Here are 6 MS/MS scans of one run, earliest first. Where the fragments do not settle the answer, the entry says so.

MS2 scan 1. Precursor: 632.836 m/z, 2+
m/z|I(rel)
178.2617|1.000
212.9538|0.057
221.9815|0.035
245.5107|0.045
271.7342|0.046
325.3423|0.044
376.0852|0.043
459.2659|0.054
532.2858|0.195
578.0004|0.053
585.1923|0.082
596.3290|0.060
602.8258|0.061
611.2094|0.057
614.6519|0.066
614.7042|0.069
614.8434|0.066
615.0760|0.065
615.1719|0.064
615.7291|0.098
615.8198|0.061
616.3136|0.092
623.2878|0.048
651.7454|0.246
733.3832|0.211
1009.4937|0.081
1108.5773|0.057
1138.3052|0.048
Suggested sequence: RVFEHHGQVR (confidence 0.99)
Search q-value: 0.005
Measured neutral mass: 1263.657 Da
What each peak is:
- y6, 733.3832
- b4, 532.2858
- y8, 1009.4937
- y5, 596.3290
- y4, 459.2659

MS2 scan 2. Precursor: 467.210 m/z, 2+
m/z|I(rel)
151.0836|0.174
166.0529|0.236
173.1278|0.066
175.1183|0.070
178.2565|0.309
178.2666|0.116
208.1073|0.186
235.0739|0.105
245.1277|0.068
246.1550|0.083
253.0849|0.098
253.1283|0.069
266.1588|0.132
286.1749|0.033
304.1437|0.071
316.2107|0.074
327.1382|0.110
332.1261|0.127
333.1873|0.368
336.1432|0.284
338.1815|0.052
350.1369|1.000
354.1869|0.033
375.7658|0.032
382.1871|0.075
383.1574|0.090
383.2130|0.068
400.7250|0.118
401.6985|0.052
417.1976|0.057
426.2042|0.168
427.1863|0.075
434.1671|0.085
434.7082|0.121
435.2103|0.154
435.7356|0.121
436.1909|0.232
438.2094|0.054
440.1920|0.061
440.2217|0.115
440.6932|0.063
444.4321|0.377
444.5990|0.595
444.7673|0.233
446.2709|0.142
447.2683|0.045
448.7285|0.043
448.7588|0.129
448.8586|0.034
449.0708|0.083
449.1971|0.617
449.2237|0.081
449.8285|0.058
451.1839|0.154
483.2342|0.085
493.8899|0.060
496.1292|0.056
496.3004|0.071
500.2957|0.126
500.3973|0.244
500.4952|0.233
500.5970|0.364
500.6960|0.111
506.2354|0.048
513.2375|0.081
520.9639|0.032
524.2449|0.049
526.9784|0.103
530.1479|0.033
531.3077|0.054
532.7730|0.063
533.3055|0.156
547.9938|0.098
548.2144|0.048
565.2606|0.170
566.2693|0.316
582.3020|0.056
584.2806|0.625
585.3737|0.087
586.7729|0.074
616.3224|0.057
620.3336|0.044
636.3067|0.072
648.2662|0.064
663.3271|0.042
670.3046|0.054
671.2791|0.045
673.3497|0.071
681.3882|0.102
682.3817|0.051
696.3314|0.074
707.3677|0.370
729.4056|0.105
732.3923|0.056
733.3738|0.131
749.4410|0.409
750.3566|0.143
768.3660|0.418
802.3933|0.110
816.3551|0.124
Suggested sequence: FPHTTPSM[Oxidation] (confidence 0.99)
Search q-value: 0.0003
Source protein: Poly(rC)-binding protein 2 (PCBP2, Q15366)
Protein's organism: Homo sapiens
Measured neutral mass: 932.405 Da
What each peak is:
- y3, 350.1369
- b5, 584.2806
- b7, 768.3660
- b5-18, 566.2693
- y6-18^2+, 336.1432
- y1, 166.0529
- precursor-64^2+, 435.2103
- y4, 451.1839
- b7-18, 750.3566
- y3-18, 332.1261
- y2-18, 235.0739
- y2, 253.0849
- b4, 483.2342
- b3, 382.1871
- b2, 245.1277
- y6-18, 671.2791
- b6-18, 663.3271

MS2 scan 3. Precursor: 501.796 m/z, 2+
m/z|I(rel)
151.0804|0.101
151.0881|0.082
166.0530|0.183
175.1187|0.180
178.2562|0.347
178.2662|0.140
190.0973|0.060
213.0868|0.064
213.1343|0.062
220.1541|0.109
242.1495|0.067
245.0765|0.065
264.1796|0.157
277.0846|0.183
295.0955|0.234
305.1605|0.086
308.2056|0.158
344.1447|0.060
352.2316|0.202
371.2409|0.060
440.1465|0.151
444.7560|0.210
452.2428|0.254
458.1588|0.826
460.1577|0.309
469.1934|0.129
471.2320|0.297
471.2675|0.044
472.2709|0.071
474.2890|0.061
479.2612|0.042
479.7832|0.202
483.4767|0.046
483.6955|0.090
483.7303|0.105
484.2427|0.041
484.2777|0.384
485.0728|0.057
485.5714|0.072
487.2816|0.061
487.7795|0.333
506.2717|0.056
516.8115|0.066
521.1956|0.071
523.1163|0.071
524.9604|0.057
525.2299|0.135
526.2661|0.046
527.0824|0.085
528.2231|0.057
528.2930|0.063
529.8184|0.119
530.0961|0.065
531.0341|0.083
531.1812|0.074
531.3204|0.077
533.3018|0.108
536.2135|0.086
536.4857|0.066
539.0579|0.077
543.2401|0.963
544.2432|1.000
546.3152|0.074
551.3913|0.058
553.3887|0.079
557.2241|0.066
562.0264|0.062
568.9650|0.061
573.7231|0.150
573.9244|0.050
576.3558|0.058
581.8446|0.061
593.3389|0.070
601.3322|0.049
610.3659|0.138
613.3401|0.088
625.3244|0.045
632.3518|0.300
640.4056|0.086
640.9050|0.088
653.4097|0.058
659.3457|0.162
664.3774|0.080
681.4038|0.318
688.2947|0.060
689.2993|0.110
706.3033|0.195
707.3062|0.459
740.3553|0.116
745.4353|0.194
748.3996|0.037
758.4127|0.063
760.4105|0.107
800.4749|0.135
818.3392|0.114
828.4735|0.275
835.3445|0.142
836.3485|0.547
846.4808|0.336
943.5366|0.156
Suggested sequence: RTLPAAAFR (confidence 0.90)
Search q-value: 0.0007
Source protein: Platelet glycoprotein V (GP5, P40197)
Protein's organism: Homo sapiens
Measured neutral mass: 1001.577 Da
What each peak is:
- y8, 846.4808
- b7, 681.4038
- y6, 632.3518
- b8, 828.4735
- y7, 745.4353
- y1, 175.1187
- b6, 610.3659
- a8, 800.4749
- y2-17, 305.1605
- b7-17, 664.3774
- b6-17, 593.3389
- b3, 371.2409
- a7, 653.4097
Looks chimeric with: SPDSGVYEM[Oxidation]/2 at m/z 500.70, with y1 166.0530, y2 295.0955, y3 458.1588, b6 543.2401, y4 557.2241, b7 706.3033, b8 835.3445

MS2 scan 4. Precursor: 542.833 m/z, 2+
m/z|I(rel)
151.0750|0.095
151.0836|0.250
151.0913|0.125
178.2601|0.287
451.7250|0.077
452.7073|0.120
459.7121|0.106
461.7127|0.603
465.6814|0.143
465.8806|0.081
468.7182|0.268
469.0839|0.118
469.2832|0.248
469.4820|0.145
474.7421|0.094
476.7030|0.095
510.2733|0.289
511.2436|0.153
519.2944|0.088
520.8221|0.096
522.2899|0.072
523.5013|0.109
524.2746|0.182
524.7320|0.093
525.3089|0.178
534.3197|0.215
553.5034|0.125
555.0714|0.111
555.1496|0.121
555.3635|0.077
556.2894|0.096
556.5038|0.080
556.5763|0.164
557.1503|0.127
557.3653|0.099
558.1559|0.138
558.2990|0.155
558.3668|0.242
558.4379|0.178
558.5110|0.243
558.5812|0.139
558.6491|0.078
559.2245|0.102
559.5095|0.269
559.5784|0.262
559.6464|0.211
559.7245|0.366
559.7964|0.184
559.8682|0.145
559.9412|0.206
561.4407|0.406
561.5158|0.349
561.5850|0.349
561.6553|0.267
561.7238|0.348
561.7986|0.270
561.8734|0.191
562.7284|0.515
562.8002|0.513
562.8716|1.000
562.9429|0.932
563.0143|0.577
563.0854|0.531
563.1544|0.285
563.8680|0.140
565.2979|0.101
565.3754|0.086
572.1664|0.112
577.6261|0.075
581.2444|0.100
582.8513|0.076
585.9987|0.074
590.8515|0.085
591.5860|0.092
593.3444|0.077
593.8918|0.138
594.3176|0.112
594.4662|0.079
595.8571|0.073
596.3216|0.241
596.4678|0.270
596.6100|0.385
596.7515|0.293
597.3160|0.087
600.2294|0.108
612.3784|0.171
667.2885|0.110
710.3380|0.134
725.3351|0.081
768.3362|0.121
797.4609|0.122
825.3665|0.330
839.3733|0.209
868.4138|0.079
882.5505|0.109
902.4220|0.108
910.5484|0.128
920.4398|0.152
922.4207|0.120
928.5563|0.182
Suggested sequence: RALQSLQLR (confidence 0.40) or RTQLLGQLR (confidence 0.20) or RLERLELR (confidence 0.05) or other (confidence 0.35)
More than one sequence is compatible with the scan.
Measured neutral mass: 1083.651 Da
What each peak is for the leading candidate:
- b4, 469.2832
- precursor-17^2+, 534.3197
- y8, 928.5563
- b8, 910.5484
- b7, 797.4609
- a8, 882.5505
Looks chimeric with: YPDSKDLTM[Oxidation]/2 at m/z 543.24, with y6 710.3380, y7 825.3665, b8 920.4398, y8 922.4207

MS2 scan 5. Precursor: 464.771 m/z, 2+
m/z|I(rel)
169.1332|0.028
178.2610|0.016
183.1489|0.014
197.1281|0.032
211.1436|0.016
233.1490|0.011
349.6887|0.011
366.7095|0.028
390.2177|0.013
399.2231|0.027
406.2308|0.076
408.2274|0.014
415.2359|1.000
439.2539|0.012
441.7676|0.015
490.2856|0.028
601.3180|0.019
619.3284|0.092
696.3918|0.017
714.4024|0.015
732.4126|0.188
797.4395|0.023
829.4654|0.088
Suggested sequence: VPLEKETL (confidence 0.99)
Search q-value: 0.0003
Source protein: Nestin (NES, P48681)
Protein's organism: Homo sapiens
Measured neutral mass: 927.527 Da
What each peak is:
- y7^2+, 415.2359
- y6, 732.4126
- y5, 619.3284
- y7, 829.4654
- y7-18^2+, 406.2308
- b2, 197.1281
- y6^2+, 366.7095
- y4, 490.2856
- a2, 169.1332
- b7^2+, 399.2231
- b7, 797.4395
- y5-18, 601.3180
- b6, 696.3918
- internal PL, 211.1436
- y6-18, 714.4024
- internal PL-28, 183.1489
- b7-18^2+, 390.2177
- b4, 439.2539
- y2, 233.1490

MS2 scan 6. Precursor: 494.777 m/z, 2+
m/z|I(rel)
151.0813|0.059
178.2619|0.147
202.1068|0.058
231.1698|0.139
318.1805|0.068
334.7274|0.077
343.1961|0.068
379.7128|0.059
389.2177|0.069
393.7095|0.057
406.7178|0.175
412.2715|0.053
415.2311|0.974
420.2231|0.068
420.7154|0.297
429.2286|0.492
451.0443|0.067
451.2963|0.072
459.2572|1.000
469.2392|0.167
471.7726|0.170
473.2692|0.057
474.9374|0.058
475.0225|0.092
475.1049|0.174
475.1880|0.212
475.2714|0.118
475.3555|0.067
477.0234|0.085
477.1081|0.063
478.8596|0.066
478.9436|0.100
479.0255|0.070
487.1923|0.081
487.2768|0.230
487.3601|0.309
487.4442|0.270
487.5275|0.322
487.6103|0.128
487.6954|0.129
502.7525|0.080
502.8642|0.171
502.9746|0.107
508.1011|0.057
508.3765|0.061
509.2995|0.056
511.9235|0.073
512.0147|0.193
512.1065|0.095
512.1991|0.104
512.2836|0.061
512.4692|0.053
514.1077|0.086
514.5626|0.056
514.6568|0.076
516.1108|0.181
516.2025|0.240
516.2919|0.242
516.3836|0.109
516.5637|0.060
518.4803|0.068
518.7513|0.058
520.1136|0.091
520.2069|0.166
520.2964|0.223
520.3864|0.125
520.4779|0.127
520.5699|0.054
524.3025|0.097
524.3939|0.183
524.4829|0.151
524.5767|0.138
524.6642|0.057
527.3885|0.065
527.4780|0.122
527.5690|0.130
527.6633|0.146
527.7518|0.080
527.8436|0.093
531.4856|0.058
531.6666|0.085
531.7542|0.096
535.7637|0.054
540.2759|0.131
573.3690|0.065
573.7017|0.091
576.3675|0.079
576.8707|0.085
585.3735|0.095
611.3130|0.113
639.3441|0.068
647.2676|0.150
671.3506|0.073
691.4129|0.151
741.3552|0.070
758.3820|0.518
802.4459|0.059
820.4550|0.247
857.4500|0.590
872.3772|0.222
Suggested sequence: APENKAFVL (confidence 0.99)
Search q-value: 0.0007
Source protein: von Willebrand factor (VWF, P04275)
Protein's organism: Homo sapiens
Measured neutral mass: 987.539 Da
What each peak is:
- y8^2+, 459.2572
- b8, 857.4500
- b7, 758.3820
- b8^2+, 429.2286
- b8-17^2+, 420.7154
- y7, 820.4550
- internal PENK, 469.2392
- y6, 691.4129
- y2, 231.1698
- b5, 540.2759
- b6, 611.3130
- b7-17, 741.3552
- internal AFV, 318.1805
- b8-18^2+, 420.2231
- a5, 512.2836
- y7-18, 802.4459

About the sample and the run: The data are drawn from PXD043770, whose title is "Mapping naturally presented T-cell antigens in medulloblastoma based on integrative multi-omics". The sample material stems from Homo sapiens. Recorded for this sample: material: brain tumor tissue; clinical group: medulloblastoma; extract: HLA class I immunoprecipitation (W6/32). Note that the peptides were measured with no protease digestion. Which instrument and fragmentation? Orbitrap Fusion Lumos and CID.